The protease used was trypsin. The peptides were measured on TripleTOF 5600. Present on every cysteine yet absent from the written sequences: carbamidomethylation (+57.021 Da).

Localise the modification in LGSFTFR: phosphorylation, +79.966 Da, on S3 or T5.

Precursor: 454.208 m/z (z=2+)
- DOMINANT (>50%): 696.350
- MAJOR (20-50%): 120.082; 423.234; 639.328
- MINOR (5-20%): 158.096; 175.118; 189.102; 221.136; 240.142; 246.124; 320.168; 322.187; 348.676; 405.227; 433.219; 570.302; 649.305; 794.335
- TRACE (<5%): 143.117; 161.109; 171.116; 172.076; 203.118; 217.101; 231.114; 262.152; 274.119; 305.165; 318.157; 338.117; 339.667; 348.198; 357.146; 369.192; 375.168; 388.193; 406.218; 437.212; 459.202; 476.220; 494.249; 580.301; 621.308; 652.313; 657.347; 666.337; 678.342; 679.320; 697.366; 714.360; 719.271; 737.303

Looking at b3 at 338.117, y3 at 423.234 and y4 at 570.302, the match is with S3, not with T5. Site = S3; peptide = LGS[Phospho]FTFR.

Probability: 99%
Assigned peaks: y1 175.118, y2 322.187, y3 423.234, y4 570.302, y5 737.303, y6 794.335, b2 171.116, b3 338.117, y2-NH3 305.165, y5-H3PO4 639.328, y5-H3PO4 2+ 320.168, y6-H3PO4 696.350, y6-H3PO4 2+ 348.676, a2 143.117, precursor-H3PO4 2+ 405.227, F immonium 120.082